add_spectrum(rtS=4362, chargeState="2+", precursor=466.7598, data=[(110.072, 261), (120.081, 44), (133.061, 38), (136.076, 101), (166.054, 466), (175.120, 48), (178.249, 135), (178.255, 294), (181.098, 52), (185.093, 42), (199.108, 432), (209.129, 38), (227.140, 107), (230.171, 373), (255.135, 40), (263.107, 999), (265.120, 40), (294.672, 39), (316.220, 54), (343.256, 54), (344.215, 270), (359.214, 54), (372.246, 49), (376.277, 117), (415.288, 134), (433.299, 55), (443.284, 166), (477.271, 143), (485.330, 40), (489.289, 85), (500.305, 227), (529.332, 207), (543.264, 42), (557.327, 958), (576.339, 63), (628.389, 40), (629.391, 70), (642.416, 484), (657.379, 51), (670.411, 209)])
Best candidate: (tmt)-NVGGLPM(ox)
Reliability: 0.99
PTMs: a TMT 6/10/11-plex tag on the N-terminus and oxidation on M7; Formula: C37[13C]4H70N9[15N]O12S; Monoisotopic mass: 931.5000 Da; Bonds covered: 6 of 6; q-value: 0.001; Protein: Chemotaxis protein CheA (Dhaf_4155, B8FTS1); Position in protein: 624-630; Taxon: Desulfitobacterium hafniense; Precursor neutral mass: 931.505 Da; Order taken from the database: none
Explained peaks: 166.054 (y1); 199.108 (y2-CH4SO); 230.171 (whole tag); 263.107 (y2); 316.220 (a1); 344.215 (b1); 415.288 (a2); 443.284 (b2); 500.305 (b3); 529.332 (a4); 557.327 (b4); 642.416 (a5); 670.411 (b5)

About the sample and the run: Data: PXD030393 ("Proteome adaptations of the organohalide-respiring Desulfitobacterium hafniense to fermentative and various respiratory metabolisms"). The sample was sourced from Desulfitobacterium hafniense DCB-2. Recorded for this sample: strain: DCB-2; material: cells; extract: OFF-Gel peptide fraction; fraction: 03. Proteins were cut into peptides with trypsin. Fragment spectra were generated by HCD and measured on Orbitrap Fusion Lumos.